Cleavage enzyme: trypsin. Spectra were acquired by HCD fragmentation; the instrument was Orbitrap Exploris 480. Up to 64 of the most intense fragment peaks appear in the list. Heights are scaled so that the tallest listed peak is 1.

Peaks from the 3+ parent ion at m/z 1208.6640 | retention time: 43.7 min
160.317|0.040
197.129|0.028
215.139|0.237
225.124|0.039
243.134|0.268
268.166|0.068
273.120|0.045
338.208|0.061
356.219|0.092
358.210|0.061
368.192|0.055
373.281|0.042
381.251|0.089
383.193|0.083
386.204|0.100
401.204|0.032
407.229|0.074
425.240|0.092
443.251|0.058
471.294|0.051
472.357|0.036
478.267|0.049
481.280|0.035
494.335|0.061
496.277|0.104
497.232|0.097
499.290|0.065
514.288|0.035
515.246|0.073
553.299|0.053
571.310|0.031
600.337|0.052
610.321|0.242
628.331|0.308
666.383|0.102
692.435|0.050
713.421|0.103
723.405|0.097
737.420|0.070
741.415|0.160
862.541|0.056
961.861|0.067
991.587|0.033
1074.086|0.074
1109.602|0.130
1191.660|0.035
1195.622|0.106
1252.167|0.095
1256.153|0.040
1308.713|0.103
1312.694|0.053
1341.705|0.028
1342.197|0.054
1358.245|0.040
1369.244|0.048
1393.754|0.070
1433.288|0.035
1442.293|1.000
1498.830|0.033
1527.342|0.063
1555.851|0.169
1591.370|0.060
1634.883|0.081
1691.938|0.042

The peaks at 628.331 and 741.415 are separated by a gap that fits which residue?
The step is 113.084; leucine or isoleucine (L/I) has residue mass 113.084 and matches it.

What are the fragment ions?
- y3 +LIK, 373.28
- y4 +V, 472.36
- y6 +GY, 692.44
- y8 +GL, 862.54
- y9 +E, 991.59
- y11 +AE, 1191.66
- y13 +AM, 1393.75
- y20^2, 1074.09
- y21^2 +A, 1109.60
- y23^2 +GD, 1195.62
- y24^2 +I, 1252.17
- y25^2 +I, 1308.71
- y26^2 +V, 1358.25
- y28^2 +PA, 1442.29
- y29^2 +I, 1498.83
- y30^2 +G, 1527.34
- y31^2 +G, 1555.85
- y32^2 +A, 1591.37
- y33^2 +S, 1634.88
- b2 +EI, 243.13
- b3 +L, 356.22
- b4 +S, 443.25
- b5 +A, 514.29
- b6 +G, 571.31
- b7 +G, 628.33
- b8 +I, 741.42
- y28-18^2, 1433.29
- b2-18, 225.12
- b3-18, 338.21
- b4-18, 425.24
- b5-18, 496.28
- b6-18, 553.30
- b7-18, 610.32
- b8-18, 723.41
- a2, 215.14
- a7, 600.34
- a8, 713.42
- internal-GIP, 268.17
- internal-SAGG, 273.12
- internal-IPAV, 381.25
- internal-PAVII, 494.34

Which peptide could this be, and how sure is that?
  EILSAGGIPAVIIGDAPGIKDKDAMAEEGLGYVLIK (prob. 99%)

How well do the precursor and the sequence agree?
The computed m/z is 1208.6583; the error is therefore +4.7 ppm.

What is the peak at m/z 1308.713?
The ion y25^2 accounts for m/z 1308.713: the last 25 residues (IIGDAPGIKDKDAMAEEGLGYVLIK), charge 2+.